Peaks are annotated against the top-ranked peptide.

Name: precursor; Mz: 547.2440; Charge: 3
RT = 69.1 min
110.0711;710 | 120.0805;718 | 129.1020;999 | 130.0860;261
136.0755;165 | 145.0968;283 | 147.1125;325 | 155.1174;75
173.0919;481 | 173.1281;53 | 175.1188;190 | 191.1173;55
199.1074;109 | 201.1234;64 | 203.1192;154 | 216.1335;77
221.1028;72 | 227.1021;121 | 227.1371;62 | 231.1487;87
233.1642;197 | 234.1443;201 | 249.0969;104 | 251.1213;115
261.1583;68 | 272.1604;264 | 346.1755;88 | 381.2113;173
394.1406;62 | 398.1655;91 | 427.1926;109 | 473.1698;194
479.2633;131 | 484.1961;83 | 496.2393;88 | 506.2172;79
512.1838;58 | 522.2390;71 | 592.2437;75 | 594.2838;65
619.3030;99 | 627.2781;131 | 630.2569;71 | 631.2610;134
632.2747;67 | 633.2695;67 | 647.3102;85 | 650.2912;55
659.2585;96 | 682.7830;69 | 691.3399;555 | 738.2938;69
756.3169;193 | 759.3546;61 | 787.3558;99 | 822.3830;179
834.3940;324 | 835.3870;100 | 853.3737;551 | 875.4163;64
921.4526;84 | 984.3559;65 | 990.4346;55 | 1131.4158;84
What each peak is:
ion	m/z
y(1) +K	147.11
y(2) +S	234.14
y(3) +F	381.21
y(4) +D	496.24
y(5) +M	627.28
y(6) +E	756.32
y(7) +P	853.37
y(7) 2+	427.19
y(8) +H	990.43
y(11) 2+ +MDQ	682.78
b(4)	522.24
b(5) +Q	650.29
b(6) +H	787.36
b(10) 2+	630.26
y(1)-H2O	129.10
y(1)-NH3	130.09
y(2)-H2O	216.13
b(5)-NH3	633.27
a(6)	759.35
int. FMD	394.14
int. PEMD	473.17
H immonium	110.07
F immonium	120.08
Candidates: {"KFMDQHPEMDFSK": "almost certain"}
PTMs: none | Calculated mass: 1638.7170 Da | Cleavages seen: 10 of 12 | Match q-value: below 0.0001 | Source protein: Nuclear migration protein nudC (Nudc, O35685) | Location: 316-328 | Species: Mus musculus | Observed mass: 1638.710 Da | Residues whose order the peaks leave open: K1-F2, M3-D4

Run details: Organism: Mus musculus. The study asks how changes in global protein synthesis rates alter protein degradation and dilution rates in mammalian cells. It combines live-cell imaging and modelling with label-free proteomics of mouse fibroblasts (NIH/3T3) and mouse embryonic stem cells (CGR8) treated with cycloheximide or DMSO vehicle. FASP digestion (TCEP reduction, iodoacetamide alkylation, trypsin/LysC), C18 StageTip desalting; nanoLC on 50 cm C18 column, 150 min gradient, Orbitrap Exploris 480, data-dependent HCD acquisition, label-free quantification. For digestion, trypsin was used. Spectra from Orbitrap Exploris 480, fragmentation method HCD.